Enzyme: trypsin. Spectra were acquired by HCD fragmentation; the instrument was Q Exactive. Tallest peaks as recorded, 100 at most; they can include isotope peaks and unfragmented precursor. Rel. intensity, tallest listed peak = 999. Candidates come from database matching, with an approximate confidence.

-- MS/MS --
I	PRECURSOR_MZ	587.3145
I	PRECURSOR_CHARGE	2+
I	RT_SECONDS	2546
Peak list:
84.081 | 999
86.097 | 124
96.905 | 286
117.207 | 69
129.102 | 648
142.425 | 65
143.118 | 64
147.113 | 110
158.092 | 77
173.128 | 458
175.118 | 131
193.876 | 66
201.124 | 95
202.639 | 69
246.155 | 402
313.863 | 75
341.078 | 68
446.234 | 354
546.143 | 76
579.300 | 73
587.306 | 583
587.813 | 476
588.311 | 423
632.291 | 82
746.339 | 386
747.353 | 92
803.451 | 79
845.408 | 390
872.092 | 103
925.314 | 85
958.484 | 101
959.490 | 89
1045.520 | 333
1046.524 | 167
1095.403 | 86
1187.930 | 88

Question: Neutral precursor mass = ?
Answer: A neutral mass of 1172.614 Da follows from (m/z − 1.00728) × 2.

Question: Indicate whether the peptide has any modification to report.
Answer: Negative.

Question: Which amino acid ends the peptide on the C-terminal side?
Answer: Arginine, i.e. R.

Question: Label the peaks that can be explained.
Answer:
84.081 K-NH3 immonium
86.097 L/I immonium
158.092 y1-NH3+
175.118 y1+
246.155 y2+
446.234 y4+
632.291 y6+
746.339 y7+
845.408 y8+
958.484 y9+
959.490 y9+ isotope
1045.520 y10+
1046.524 y10+ isotope

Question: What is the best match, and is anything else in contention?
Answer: KSIVNADAEAR - confident, 99%

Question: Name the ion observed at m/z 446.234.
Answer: m/z 446.234 is y4+: the last 4 residues (AEAR), charge 1+.

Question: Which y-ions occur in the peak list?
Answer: y1, y2, y4, y6, y7, y8, y9 and y10.

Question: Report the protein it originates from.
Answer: Allophycocyanin alpha subunit apoprotein (Osc7112_3247, K9VK86, Phormidium nigroviride), residues 6 to 16; number of other genes with the same peptide: 1.

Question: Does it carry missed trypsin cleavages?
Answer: The peptide has 1, after K1.